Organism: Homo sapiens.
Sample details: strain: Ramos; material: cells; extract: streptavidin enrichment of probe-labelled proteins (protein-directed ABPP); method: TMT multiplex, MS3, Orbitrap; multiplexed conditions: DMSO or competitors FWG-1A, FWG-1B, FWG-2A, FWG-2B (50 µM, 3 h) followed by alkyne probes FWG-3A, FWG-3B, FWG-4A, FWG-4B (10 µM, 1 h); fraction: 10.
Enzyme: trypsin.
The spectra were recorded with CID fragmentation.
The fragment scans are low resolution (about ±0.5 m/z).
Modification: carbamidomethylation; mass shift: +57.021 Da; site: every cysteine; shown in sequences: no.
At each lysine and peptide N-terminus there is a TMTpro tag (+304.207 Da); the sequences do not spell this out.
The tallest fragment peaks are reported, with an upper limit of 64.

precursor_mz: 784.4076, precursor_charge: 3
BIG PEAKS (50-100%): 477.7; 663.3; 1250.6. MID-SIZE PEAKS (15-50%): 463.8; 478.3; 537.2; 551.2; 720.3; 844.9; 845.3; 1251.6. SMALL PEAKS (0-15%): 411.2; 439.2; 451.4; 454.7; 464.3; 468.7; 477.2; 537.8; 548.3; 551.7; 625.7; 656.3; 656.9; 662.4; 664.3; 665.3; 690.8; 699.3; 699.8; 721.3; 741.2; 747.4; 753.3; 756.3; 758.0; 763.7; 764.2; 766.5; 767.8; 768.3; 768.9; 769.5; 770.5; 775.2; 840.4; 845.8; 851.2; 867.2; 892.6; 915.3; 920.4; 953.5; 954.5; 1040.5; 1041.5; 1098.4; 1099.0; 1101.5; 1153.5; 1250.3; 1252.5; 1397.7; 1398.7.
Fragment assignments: [(753.3, "y_6"), (840.4, "y_7 +S"), (953.5, "y_8 +L"), (477.2, "y_8²⁺"), (1040.5, "y_9 +S"), (1153.5, "y_10 +L"), (1250.6, "y_11 +P"), (625.7, "y_11²⁺"), (1397.7, "y_12 +F"), (767.8, "y_13²⁺ +H"), (844.9, "y_15²⁺ +GP"), (548.3, "b_3 +SGV"), (663.3, "b_4 +D"), (720.3, "b_5 +G"), (477.7, "b_7²⁺ +PH"), (1101.5, "b_8 +F"), (551.2, "b_8²⁺"), (656.3, "b_10²⁺ +PL"), (756.3, "b_12²⁺ +SL"), (747.4, "b_12-H2O²⁺"), (664.3, "b_4 13C"), (721.3, "b_5 13C"), (1041.5, "y_9 13C"), (1251.6, "y_11 13C")]
Best hit: SGVDGPHFPLSLSTCLFGR
Match confidence: secure
Formula: C99[13C]7H164N26[15N]2O30S | Precursor error: -2.3 ppm | Intensity explained: 61% | Neutral mass: 2350.201 Da | Residues the ladder does not order: S1-V3, T14-R19